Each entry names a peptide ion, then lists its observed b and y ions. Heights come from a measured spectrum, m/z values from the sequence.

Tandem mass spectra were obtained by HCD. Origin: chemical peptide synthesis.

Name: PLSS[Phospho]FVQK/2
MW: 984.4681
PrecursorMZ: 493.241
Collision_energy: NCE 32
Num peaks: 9
147.113 999 y1
211.144 470 b2
261.158 130 y4^2
275.171 360 y2
298.176 160 b3
374.240 140 y3
521.308 180 y4
775.339 110 y6
888.423 190 y7

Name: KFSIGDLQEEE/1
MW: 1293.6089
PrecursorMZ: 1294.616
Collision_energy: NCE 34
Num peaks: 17
148.060 60 y1
276.171 210 b2
277.103 40 y2
363.203 140 b3
406.146 30 y3
476.287 290 b4
533.308 190 b5
534.204 100 y4
647.288 40 y5
648.335 999 b6
761.419 480 b7
819.337 50 y7
889.478 390 b8
932.421 70 y8
1018.520 280 b9
1019.453 80 y9
1147.563 200 b10

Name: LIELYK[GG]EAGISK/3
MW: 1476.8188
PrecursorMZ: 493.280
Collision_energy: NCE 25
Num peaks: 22
147.113 70 y1
227.175 490 b2
234.145 300 y2
347.229 50 y3
356.218 220 b3
404.250 290 y4
423.738 250 y7^2
437.755 10 b6^2
469.302 90 b4
475.287 340 y5
502.277 10 b7^2
505.269 539 y8^2
561.811 350 y9^2
604.330 480 y6
626.333 999 y10^2
632.365 50 b5
682.875 460 y11^2
846.468 190 y7
874.503 10 b6
1009.531 170 y8
1122.615 40 y9
1131.604 20 b9

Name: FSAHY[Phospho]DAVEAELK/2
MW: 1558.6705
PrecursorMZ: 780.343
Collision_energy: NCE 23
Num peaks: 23
147.113 320 y1
260.197 699 y2
389.239 170 y3
443.204 300 b4
460.277 420 y4
550.708 130 b9^2
586.226 260 b10^2
589.319 320 y5
627.774 969 y10^2
650.748 350 b11^2
663.292 999 y11^2
686.233 180 b5
706.808 559 y12^2
759.425 170 y7
801.260 200 b6
872.297 150 b7
874.452 230 y8
971.366 480 b8
1100.408 410 b9
1117.481 400 y9
1171.446 240 b10
1300.488 789 b11
1413.572 330 b12

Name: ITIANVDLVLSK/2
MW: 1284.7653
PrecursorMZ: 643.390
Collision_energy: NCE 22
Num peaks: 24
147.113 60 y1
215.139 999 b2
234.145 230 y2
328.223 160 b3
347.229 290 y3
399.260 320 b4
444.263 20 y8^2
446.297 100 y4
479.782 20 y9^2
513.303 80 b5
536.324 809 y10^2
559.381 70 y5
586.848 270 y11^2
612.372 100 b6
674.408 500 y6
727.398 30 b7
773.477 220 y7
840.483 20 b8
887.520 629 y8
939.551 60 b9
958.557 849 y9
1052.635 30 b10
1071.641 749 y10
1172.688 150 y11

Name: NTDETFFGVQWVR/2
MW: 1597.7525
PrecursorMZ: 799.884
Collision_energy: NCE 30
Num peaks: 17
175.119 170 y1
216.098 420 b2
274.187 120 y2
331.125 120 b3
460.167 120 b4
460.267 240 y3
561.215 90 b5
570.303 40 y9^2
588.325 360 y4
687.394 130 y5
708.284 40 b6
744.415 929 y6
891.484 999 y7
1038.552 669 y8
1139.600 529 y9
1268.642 200 y10
1383.669 310 y11

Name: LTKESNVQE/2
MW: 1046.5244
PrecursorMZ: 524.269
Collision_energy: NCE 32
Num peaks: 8
148.060 649 y1
215.139 260 b2
276.119 539 y2
559.309 180 b5
673.352 999 b6
772.420 599 b7
833.400 280 y7
934.448 220 y8

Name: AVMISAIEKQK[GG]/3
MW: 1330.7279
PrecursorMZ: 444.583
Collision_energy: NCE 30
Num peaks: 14
131.081 70 y1^2
171.113 649 b2
261.156 280 y1
302.153 150 b3
380.222 100 y5^2
389.214 120 y2
459.256 120 y7^2
515.798 50 y8^2
517.309 380 y3
646.352 689 y4
759.436 400 y5
830.473 230 y6
917.505 999 y7
1030.589 80 y8

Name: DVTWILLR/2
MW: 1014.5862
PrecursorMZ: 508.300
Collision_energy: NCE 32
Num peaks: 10
175.119 160 y1
215.103 380 b2
288.203 120 y2
316.150 120 b3
350.729 20 y5^2
401.287 380 y3
502.230 20 b4
514.371 999 y4
700.450 619 y5
801.498 899 y6

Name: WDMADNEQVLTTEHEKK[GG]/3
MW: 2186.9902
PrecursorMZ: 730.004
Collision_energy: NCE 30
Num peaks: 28
261.156 330 y1
302.114 999 b2
328.180 60 y4^2
389.251 300 y2
392.701 30 y5^2
433.154 140 b3
443.225 80 y6^2
493.749 150 y7^2
504.191 30 b4
518.293 210 y3
550.291 190 y8^2
599.825 90 y9^2
655.352 589 y4
663.854 110 y10^2
728.376 170 y11^2
784.395 230 y5
785.397 370 y12^2
842.910 380 y13^2
862.304 80 b7
878.429 460 y14^2
885.442 490 y6
943.949 420 y15^2
986.490 959 y7
1001.463 330 y16^2
1099.574 899 y8
1198.643 340 y9
1326.701 100 y10
1455.744 50 y11